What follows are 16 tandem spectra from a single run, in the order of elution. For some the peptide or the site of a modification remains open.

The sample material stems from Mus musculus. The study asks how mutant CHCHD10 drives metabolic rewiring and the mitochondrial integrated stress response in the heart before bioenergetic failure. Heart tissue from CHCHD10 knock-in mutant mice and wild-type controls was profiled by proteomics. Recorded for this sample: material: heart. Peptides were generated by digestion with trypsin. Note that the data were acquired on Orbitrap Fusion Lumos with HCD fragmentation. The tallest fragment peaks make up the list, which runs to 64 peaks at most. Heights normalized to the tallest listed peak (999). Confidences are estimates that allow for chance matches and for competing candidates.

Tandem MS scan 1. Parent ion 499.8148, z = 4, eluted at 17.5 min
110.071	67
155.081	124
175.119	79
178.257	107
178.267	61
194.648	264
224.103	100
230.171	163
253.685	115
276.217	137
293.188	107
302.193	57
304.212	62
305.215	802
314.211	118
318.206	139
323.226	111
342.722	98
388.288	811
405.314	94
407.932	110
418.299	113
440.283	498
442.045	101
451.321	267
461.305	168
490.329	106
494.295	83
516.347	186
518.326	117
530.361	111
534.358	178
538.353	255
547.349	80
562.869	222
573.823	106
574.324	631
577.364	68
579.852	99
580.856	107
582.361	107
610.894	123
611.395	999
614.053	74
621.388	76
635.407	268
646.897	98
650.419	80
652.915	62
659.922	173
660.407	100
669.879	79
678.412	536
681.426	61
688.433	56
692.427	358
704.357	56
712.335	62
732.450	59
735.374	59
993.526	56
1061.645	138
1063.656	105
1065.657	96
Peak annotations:
* 451.321 = y1
* 538.353 = y2
* 635.407 = y3
* 318.206 = y3^2
* 692.427 = y4
* 562.869 = y5^2
* 611.395 = y6^2
* 407.932 = y6^3
* 659.922 = y7^2
* 440.283 = y7^3
* 688.433 = y8^2
* 534.358 = b2
* 621.388 = b3
* 678.412 = b4
* 652.915 = b7^2
* 681.426 = b8^2
* 516.347 = b2-18
* 302.193 = b3-18^2
* 660.407 = b4-18
* 405.314 = a1
* 650.419 = a4
* 155.081 = int. GP
* 490.329 = int. K(tmtpro)G
* 530.361 = int. PK(tmtpro)
* 305.215 = tag ion
Sequences that fit:
#1 K(tmtpro)TSGPPK(tmtpro)GPSK(tmtpro) (confidence 98%)

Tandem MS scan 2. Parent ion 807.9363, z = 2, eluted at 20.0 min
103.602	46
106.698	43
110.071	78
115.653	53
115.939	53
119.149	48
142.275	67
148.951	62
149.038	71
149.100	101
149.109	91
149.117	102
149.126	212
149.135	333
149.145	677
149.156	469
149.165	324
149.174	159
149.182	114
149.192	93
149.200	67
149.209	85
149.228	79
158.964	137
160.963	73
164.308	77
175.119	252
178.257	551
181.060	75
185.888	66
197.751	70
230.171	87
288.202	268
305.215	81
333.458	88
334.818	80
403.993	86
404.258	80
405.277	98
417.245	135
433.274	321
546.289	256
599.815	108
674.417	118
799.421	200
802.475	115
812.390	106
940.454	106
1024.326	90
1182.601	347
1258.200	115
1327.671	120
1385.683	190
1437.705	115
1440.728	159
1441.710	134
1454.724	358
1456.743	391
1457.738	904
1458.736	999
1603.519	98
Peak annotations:
* 175.119 = y1
* 288.202 = y2
* 417.245 = y3
* 546.289 = y4
* 812.390 = y6
* 940.454 = y7
* 433.274 = b1
* 674.417 = b3
* 802.475 = b4
* 405.277 = a1
* 110.071 = imm H
* 305.215 = tag ion
Sequences that fit:
#1 (tmtpro)-QLQQHEEELR selected as M+1 (confidence 99%)

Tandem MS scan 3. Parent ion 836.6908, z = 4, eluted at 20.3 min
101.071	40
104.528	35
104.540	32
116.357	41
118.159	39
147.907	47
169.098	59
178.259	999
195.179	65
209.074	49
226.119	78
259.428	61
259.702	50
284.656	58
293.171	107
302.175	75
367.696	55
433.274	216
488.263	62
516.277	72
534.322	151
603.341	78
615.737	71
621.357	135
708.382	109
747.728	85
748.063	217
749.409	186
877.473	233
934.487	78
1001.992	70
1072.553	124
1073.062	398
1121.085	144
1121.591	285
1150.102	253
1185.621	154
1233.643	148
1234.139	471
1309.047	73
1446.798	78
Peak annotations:
* 708.382 = y7
* 934.487 = y9
* 516.277 = y10^2
* 1073.062 = y21^2
* 1121.591 = y22^2
* 748.063 = y22^3
* 1150.102 = y23^2
* 1185.621 = y24^2
* 1234.139 = y25^2
* 433.274 = b1
* 534.322 = b2
* 621.357 = b3
* 749.409 = b4
* 877.473 = b5
* 603.341 = b3-18
* 169.098 = int. PA
* 226.119 = int. QP
* 101.071 = imm Q
Sequences that fit:
#1 (tmtpro)-QTSQQPAGPPAQQRPPPQGGPPQ(deam)PGPGPQR (confidence 70%)

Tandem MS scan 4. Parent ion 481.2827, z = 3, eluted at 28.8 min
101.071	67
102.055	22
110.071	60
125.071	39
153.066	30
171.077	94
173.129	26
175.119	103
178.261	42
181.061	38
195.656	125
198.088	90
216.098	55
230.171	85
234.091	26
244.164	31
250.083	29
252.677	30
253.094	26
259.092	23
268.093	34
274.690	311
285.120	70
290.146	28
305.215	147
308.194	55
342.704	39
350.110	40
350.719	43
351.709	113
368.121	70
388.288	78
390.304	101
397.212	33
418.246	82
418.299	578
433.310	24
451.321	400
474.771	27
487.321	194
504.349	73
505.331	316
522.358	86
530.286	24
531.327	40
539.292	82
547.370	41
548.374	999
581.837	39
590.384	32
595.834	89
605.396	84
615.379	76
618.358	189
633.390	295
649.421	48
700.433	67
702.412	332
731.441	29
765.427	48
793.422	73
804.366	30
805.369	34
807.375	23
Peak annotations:
* 451.321 = y1
* 548.374 = y2
* 274.690 = y2^2
* 649.421 = y3
* 418.299 = b1
* 505.331 = b2
* 633.390 = b3
* 793.422 = b4
* 433.310 = y1-18
* 487.321 = b2-18
* 615.379 = b3-18
* 390.304 = a1
* 605.396 = a3
* 765.427 = a4
* 198.088 = int. SQ-18
* 216.098 = int. SQ
* 101.071 = imm Q
* 305.215 = tag ion
Sequences that fit:
#1 (tmtpro)-ISQC(cam)TPK(tmtpro) (confidence 99%)
Peptide ends: one end was not made by the enzyme

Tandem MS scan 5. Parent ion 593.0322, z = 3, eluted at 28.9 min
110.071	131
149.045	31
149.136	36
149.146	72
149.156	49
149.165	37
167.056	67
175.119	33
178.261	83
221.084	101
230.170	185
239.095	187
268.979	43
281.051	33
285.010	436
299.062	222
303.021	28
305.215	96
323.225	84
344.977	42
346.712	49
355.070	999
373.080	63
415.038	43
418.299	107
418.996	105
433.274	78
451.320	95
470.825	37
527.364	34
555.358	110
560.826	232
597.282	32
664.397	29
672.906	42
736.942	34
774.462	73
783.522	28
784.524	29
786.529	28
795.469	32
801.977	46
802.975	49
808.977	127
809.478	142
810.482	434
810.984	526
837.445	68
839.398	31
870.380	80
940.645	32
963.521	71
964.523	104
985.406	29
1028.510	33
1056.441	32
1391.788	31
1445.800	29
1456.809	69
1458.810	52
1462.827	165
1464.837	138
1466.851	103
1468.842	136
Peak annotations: nothing assigned
Sequences that fit: unknown

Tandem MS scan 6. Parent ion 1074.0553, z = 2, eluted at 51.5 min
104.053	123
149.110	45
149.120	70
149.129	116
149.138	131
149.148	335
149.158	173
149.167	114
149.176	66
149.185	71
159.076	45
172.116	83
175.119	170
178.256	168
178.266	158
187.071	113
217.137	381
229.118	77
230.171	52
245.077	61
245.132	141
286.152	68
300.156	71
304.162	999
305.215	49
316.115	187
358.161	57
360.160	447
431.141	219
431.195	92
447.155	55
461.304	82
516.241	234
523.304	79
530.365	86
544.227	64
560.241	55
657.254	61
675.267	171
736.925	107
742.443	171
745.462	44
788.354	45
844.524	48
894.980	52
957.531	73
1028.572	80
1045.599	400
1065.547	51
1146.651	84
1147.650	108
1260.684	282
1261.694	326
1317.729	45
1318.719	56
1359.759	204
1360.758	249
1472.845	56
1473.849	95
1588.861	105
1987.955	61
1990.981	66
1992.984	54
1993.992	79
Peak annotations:
* 175.119 = y1
* 304.162 = y2
* 516.241 = y4
* 1045.599 = y6
* 1146.651 = y7
* 1260.684 = y8
* 1359.759 = y9
* 1472.845 = y10
* 736.925 = y10^2
* 245.132 = b2
* 360.160 = b3
* 431.195 = b4
* 560.241 = b5
* 675.267 = b6
* 788.354 = b7
* 286.152 = y2-18
* 1028.572 = y6-17
* 657.254 = b6-18
* 217.137 = a2
* 1065.547 = precursor-17^2
* 159.076 = int. DA-28
* 187.071 = int. DA
* 229.118 = int. LD
* 245.077 = int. ED
* 300.156 = int. LDA
* 316.115 = int. DAE
* 358.161 = int. EDI
* 431.141 = int. DAED
* 530.365 = int. PK(tmtpro)
* 742.443 = int. PK(tmtpro)PD
* 104.053 = imm M
* 305.215 = tag ion
* 1147.650 = y7 13C
* 1261.694 = y8 13C
* 1360.758 = y9 13C
* 1473.849 = y10 13C
Sequences that fit:
#1 MLDAEDIVNTPK(tmtpro)PDER (confidence 99%)

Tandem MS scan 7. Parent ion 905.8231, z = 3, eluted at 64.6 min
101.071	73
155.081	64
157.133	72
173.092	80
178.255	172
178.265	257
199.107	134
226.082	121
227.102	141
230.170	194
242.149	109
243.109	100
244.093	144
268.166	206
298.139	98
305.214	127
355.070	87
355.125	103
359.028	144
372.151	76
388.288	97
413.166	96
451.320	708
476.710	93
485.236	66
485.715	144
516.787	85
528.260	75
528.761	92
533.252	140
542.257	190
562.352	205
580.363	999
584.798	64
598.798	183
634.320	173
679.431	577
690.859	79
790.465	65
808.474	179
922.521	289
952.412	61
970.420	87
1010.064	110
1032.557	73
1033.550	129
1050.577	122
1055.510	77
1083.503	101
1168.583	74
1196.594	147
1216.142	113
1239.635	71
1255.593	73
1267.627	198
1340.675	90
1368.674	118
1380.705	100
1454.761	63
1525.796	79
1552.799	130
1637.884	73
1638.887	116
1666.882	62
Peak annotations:
* 451.320 = y1
* 580.363 = y2
* 679.431 = y3
* 808.474 = y4
* 922.521 = y5
* 1050.577 = y6
* 173.092 = b2
* 1255.593 = b12
* 1368.674 = b13
* 1552.799 = b15
* 562.352 = y2-18
* 790.465 = y4-18
* 1032.557 = y6-18
* 1033.550 = y6-17
* 516.787 = y6-18^2
* 155.081 = b2-18
* 268.166 = b3-18
* 1340.675 = a13
* 199.107 = int. PE-28
* 226.082 = int. NE-18
* 227.102 = int. PE
* 242.149 = int. IQ
* 243.109 = int. QN
* 244.093 = int. NE
* 298.139 = int. PEA
* 372.151 = int. QNE
* 413.166 = int. PEAD
* 485.236 = int. IQNE
* 101.071 = imm Q
* 305.214 = tag ion
Sequences that fit:
#1 ATLPEADGERQSILAIQNEVEK(tmtpro) (confidence 90%)

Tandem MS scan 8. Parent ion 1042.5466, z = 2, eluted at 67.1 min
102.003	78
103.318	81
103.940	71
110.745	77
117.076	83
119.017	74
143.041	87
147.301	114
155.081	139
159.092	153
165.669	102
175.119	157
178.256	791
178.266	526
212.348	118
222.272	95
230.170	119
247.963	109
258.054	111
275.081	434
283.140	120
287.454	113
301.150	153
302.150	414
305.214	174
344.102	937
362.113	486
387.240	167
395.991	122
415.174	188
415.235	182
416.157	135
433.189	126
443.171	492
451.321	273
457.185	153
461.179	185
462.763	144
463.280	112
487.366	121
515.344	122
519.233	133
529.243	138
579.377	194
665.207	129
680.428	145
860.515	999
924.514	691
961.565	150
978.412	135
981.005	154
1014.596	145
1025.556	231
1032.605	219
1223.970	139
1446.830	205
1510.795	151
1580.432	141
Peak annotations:
* 451.321 = y1
* 579.377 = y2
* 680.428 = y3
* 924.514 = y5
* 1025.556 = y6
* 275.081 = b2
* 362.113 = b3
* 461.179 = b4
* 860.515 = y5-64
* 961.565 = y6-64
* 1032.605 = y7-64
* 1446.830 = y11-64
* 258.054 = b2-17
* 344.102 = b3-18
* 443.171 = b4-18
* 433.189 = a4
* 283.140 = int. NSV-18
* 301.150 = int. NSV
* 302.150 = int. PGF
* 415.235 = int. LPGF
* 305.214 = tag ion
Sequences that fit:
#1 C(cam)NSVLPGFIATPM(ox)TQK(tmtpro) (confidence 90%)
#2 C(cam)NSVLPGFIATP(ox)MTQK(tmtpro) (confidence 5%)
Same sequence; the site is what is uncertain.

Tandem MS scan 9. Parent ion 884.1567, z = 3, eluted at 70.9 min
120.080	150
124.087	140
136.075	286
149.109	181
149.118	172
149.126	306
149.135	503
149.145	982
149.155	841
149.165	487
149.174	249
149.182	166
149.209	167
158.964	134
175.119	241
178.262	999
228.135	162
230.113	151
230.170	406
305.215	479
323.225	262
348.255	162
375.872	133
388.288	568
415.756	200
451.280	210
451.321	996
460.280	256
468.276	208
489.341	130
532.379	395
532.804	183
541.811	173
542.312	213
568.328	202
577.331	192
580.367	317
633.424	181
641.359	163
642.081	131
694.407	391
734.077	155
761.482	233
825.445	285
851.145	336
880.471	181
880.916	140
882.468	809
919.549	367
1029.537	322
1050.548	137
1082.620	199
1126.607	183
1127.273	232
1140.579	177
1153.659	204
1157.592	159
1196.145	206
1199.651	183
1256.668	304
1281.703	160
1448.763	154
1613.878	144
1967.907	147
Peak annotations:
* 451.321 = y1
* 580.367 = y2
* 694.407 = y3
* 825.445 = y4
* 882.468 = y5
* 1029.537 = y6
* 1157.592 = y7
* 1256.668 = y8
* 532.379 = b2
* 633.424 = b3
* 761.482 = b4
* 919.549 = b6
* 460.280 = b6^2
* 1082.620 = b7
* 541.811 = b7^2
* 1153.659 = b8
* 577.331 = b8^2
* 1281.703 = b9
* 641.359 = b9^2
* 1140.579 = y7-17
* 415.756 = b5-18^2
* 451.280 = b6-18^2
* 532.804 = b7-18^2
* 568.328 = b8-18^2
* 228.135 = int. VQ
* 230.113 = int. TQ
* 120.080 = imm F
* 136.075 = imm Y
* 305.215 = tag ion
* 542.312 = b7^2 13C
Sequences that fit:
#1 K(tmtpro)VTQSAYAQIVQFGMNEK(tmtpro) (confidence 99%)

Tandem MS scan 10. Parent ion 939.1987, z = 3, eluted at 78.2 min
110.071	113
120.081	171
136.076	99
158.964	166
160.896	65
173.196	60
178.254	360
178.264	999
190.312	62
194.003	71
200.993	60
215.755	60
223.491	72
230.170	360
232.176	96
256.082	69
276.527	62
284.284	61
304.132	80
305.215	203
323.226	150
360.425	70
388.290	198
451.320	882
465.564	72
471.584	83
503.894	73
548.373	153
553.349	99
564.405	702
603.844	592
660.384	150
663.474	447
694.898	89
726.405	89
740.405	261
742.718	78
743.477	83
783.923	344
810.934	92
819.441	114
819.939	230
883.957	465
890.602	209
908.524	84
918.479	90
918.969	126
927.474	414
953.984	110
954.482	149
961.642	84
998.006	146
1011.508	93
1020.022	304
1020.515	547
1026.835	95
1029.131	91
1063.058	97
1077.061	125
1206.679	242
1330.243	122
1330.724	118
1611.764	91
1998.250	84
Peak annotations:
* 451.320 = y1
* 564.405 = y2
* 663.474 = y3
* 890.602 = y5
* 961.642 = y6
* 1206.679 = b8
* 603.844 = b8^2
* 660.384 = b9^2
* 740.405 = b10^2
* 783.923 = b11^2
* 819.441 = b12^2
* 883.957 = b13^2
* 927.474 = b14^2
* 1020.022 = b16^2
* 743.477 = b4-17
* 810.934 = b12-17^2
* 918.479 = b14-18^2
* 918.969 = b14-17^2
* 953.984 = b15-18^2
* 954.482 = b15-17^2
* 1011.508 = b16-17^2
* 136.076 = imm Y
* 305.215 = tag ion
* 819.939 = b12^2 13C
* 1020.515 = b16^2 13C
Sequences that fit:
#1 (tmtpro)-SLRVPAYDLC(cam)SAESANLVLK(tmtpro) selected as M+1 (confidence 99%)

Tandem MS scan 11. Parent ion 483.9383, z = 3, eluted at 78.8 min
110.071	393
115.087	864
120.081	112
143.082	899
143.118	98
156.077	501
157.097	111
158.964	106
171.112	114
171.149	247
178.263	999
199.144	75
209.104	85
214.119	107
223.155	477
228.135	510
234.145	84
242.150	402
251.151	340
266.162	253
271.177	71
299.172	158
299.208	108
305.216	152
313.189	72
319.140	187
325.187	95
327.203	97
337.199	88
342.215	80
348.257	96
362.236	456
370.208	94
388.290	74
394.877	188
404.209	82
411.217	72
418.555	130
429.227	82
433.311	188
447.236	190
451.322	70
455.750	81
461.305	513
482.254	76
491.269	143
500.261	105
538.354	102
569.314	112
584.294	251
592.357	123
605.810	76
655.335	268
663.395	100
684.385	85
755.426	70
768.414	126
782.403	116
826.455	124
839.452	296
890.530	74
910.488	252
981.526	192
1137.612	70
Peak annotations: nothing assigned
Sequences that fit: not identified

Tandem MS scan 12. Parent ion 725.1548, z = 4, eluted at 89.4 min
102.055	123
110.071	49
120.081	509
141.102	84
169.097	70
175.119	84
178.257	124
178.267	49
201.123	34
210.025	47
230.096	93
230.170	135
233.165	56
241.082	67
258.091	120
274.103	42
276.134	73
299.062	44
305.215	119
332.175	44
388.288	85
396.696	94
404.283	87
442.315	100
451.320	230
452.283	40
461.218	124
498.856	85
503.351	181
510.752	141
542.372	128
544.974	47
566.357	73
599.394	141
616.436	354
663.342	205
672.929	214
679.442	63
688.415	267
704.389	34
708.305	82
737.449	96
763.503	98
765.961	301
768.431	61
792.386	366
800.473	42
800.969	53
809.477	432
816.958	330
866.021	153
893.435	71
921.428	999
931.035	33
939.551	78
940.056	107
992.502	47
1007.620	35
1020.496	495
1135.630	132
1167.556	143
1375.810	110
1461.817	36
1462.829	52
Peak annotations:
* 451.320 = y1
* 442.315 = y2^2
* 498.856 = y3^2
* 542.372 = y4^2
* 599.394 = y5^2
* 672.929 = y6^2
* 737.449 = y7^2
* 765.961 = y8^2
* 809.477 = y9^2
* 866.021 = y10^2
* 939.551 = y11^2
* 452.283 = b1
* 663.342 = b4
* 792.386 = b5
* 921.428 = b6
* 1020.496 = b7
* 1167.556 = b8
* 800.473 = y9-18^2
* 800.969 = y9-17^2
* 931.035 = y11-17^2
* 893.435 = a6
* 992.502 = a7
* 201.123 = int. LS
* 274.103 = int. SGE
* 102.055 = imm E
* 120.081 = imm F
* 305.215 = tag ion
* 940.056 = y11^2 13C
Sequences that fit:
#1 (tmtpro)-FD(-h2o)GGEEVFLSGEFNSLK(tmtpro)K(tmtpro) (confidence 85%)

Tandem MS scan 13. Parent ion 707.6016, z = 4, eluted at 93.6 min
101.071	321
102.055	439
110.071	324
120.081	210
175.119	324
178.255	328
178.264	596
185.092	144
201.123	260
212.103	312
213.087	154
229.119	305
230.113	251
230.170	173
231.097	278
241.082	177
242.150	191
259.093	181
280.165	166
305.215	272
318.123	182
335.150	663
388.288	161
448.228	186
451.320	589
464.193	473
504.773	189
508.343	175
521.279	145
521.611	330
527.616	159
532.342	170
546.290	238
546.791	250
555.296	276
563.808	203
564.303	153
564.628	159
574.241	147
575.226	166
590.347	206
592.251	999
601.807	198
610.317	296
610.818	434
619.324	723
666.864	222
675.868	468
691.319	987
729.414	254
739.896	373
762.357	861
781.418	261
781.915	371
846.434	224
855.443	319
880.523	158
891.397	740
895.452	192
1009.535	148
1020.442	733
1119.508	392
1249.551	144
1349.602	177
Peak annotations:
* 175.119 = y1
* 335.150 = y2
* 464.193 = y3
* 592.251 = y4
* 691.319 = y5
* 762.357 = y6
* 891.397 = y7
* 1020.442 = y8
* 1119.508 = y9
* 1349.602 = y11
* 895.452 = b5
* 448.228 = b5^2
* 504.773 = b6^2
* 555.296 = b7^2
* 619.324 = b8^2
* 675.868 = b9^2
* 739.896 = b10^2
* 318.123 = y2-17
* 574.241 = y4-18
* 575.226 = y4-17
* 546.290 = b7-18^2
* 610.317 = b8-18^2
* 610.818 = b8-17^2
* 666.864 = b9-18^2
* 781.418 = b11-18^2
* 846.434 = b12-17^2
* 201.123 = int. DL-28
* 212.103 = int. TQ-18
* 213.087 = int. TE-18
* 229.119 = int. DL
* 230.113 = int. TQ
* 231.097 = int. TE
* 241.082 = int. EE-18
* 242.150 = int. QL
* 259.093 = int. EE
* 101.071 = imm Q
* 102.055 = imm E
* 305.215 = tag ion
* 546.791 = b7-18^2 13C
* 781.915 = b11-18^2 13C
Sequences that fit:
#1 (tmtpro)-KMESDLTQLQTEVEEAVQEC(cam)R (confidence 95%)

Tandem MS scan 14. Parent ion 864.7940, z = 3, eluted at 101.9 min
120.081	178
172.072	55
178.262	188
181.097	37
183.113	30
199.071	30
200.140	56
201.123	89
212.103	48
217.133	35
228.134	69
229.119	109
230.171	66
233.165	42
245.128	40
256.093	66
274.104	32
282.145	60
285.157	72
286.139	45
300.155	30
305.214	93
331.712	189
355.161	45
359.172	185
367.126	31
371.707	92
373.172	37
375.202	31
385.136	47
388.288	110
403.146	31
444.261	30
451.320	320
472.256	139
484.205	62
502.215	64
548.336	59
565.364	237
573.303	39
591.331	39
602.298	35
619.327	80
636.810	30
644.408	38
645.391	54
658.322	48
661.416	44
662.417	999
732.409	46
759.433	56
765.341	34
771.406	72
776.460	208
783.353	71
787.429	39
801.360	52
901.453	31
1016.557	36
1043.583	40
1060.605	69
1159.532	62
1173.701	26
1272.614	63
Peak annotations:
* 451.320 = y1
* 565.364 = y2
* 662.417 = y3
* 331.712 = y3^2
* 776.460 = y4
* 1060.605 = y7
* 1173.701 = y8
* 229.119 = b2
* 286.139 = b3
* 373.172 = b4
* 502.215 = b5
* 801.360 = b8
* 1159.532 = b11
* 1272.614 = b12
* 548.336 = y2-17
* 644.408 = y3-18
* 645.391 = y3-17
* 759.433 = y4-17
* 1043.583 = y7-17
* 355.161 = b4-18
* 484.205 = b5-18
* 783.353 = b8-18
* 201.123 = a2
* 172.072 = int. GN
* 200.140 = int. NL-28
* 212.103 = int. NP
* 217.133 = int. PF-28
* 228.134 = int. NL
* 245.128 = int. PF
* 256.093 = int. EGS-18
* 274.104 = int. EGS
* 282.145 = int. PTT-18
* 285.157 = int. IGN
* 300.155 = int. PTT
* 359.172 = int. PFN
* 375.202 = int. FNL
* 403.146 = int. EGSE
* 472.256 = int. PFNL
* 619.327 = int. PFNLF
* 658.322 = int. PTTPFN
* 732.409 = int. PFNLFI
* 120.081 = imm F
* 305.214 = tag ion
Sequences that fit:
#1 VEGSEPTTPFNLFIGNLNPNK(tmtpro) (confidence 99%)

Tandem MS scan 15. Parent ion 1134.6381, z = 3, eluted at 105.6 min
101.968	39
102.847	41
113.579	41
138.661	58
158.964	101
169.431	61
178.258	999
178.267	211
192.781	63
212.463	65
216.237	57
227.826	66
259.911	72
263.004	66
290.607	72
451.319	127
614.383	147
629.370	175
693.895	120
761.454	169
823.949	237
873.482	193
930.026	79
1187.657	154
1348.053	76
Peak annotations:
* 451.319 = y1
* 614.383 = y2
* 761.454 = y3
* 1187.657 = y7
* 629.370 = b5^2
* 693.895 = b6^2
* 823.949 = b8^2
* 873.482 = b9^2
* 930.026 = b10^2
Sequences that fit:
#1 (tmtpro)-LK(tmtpro)EYDEPYVLLQNPESLFYK(tmtpro) selected as M+1 (confidence 90%)

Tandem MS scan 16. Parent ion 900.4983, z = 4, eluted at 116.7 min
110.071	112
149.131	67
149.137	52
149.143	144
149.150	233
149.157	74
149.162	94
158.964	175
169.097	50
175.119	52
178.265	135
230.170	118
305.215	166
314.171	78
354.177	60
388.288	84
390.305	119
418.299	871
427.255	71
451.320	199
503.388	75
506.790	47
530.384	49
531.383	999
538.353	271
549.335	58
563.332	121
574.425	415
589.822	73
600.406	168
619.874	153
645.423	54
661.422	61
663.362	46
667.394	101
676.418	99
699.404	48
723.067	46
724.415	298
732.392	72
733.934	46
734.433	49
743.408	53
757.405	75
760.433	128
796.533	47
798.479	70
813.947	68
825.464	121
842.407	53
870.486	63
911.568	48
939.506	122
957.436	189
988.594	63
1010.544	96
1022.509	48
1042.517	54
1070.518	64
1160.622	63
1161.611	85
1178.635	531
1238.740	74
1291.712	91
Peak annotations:
* 451.320 = y1
* 538.353 = y2
* 667.394 = y3
* 724.415 = y4
* 825.464 = y5
* 939.506 = y6
* 1010.544 = y7
* 1178.635 = y9
* 589.822 = y9^2
* 1291.712 = y10
* 418.299 = b1
* 531.383 = b2
* 842.407 = b4
* 957.436 = b5
* 1070.518 = b6
* 732.392 = b13^3
* 1160.622 = y9-18
* 1161.611 = y9-17
* 390.305 = a1
* 503.388 = a2
* 1042.517 = a6
* 169.097 = int. PA
* 354.177 = int. PAAN
* 661.422 = int. LDK(tmtpro)
* 796.533 = int. K(tmtpro)HLI
* 798.479 = int. LDK(tmtpro)H
* 110.071 = imm H
* 305.215 = tag ion
Sequences that fit:
#1 (tmtpro)-LIC(triox)C(cam)DILDVLDK(tmtpro)HLIPAANTGESK(tmtpro) (confidence 90%)